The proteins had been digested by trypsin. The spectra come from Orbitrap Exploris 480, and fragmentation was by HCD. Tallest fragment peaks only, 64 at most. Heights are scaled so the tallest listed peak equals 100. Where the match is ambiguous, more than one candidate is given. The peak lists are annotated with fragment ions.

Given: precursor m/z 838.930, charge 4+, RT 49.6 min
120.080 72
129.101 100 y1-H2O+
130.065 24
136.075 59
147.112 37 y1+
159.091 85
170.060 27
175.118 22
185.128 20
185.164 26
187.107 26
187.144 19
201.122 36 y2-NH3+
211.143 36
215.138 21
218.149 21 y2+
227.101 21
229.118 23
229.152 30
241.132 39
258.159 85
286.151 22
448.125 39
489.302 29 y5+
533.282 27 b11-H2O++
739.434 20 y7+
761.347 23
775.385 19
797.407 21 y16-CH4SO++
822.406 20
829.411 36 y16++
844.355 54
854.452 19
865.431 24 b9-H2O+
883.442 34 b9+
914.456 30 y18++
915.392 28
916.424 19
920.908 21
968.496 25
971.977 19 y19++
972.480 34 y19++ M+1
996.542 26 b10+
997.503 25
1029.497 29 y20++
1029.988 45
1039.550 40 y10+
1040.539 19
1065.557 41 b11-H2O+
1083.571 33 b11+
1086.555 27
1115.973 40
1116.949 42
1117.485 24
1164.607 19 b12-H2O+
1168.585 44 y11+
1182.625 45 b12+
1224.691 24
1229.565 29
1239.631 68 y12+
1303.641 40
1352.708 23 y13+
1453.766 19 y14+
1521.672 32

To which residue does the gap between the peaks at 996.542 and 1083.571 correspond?
The step is 87.029; serine (S) has residue mass 87.032 and matches it.

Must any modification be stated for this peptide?
Yes, it is modified: deamidation on N15 and oxidation on M19.

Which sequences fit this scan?
IKADPEAGTLSVIDN(deam)GIGM(ox)TLAEANDHLGTIAK
Estimated probability: 98%
Close rivals: nothing close

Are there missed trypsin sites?
The number of missed sites is 1: after K2.